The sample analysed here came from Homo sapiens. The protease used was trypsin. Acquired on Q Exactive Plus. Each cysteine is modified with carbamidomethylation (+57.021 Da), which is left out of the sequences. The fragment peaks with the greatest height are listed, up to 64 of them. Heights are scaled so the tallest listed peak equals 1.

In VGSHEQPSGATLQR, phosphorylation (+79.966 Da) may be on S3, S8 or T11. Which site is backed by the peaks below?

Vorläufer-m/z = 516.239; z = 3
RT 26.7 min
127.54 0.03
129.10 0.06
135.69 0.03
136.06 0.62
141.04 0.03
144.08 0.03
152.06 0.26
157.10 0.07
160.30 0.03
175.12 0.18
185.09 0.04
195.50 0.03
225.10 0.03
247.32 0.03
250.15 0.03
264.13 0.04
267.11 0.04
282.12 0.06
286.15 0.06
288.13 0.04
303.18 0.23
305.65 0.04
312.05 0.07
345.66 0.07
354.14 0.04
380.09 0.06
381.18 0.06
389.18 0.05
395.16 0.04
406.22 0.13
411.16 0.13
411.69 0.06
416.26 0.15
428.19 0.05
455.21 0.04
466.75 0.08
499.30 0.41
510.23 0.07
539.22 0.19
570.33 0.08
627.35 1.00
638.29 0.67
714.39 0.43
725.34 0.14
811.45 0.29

Ion(s) b8^2+ at 411.69 and y6 at 725.34: match for T11, no match for S8. T11, not S3, is consistent with b8^2+ at 411.69, b6 at 638.29 and y6 at 725.34. Answer: T11 (VGSHEQPSGAT[+79.9663]LQR).

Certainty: 99%
Ion assignments:
a2 129.10
b2 157.10
y1 175.12
int. PS 185.09
int. SH 225.10
y4-98^2+ 250.15
int. HE 267.11
int. GSH 282.12
y2-17 286.15
y2 303.18
int. SHE 354.14
b4 381.18
int. HEQ 395.16
y8-98^2+ 406.22
int. GSHE 411.16
b8^2+ 411.69
y3 416.26
y8^2+ 455.21
y4-98 499.30
b5 510.23
y5-98 570.33
y6-98 627.35
b6 638.29
y7-98 714.39
y6 725.34
y8-98 811.45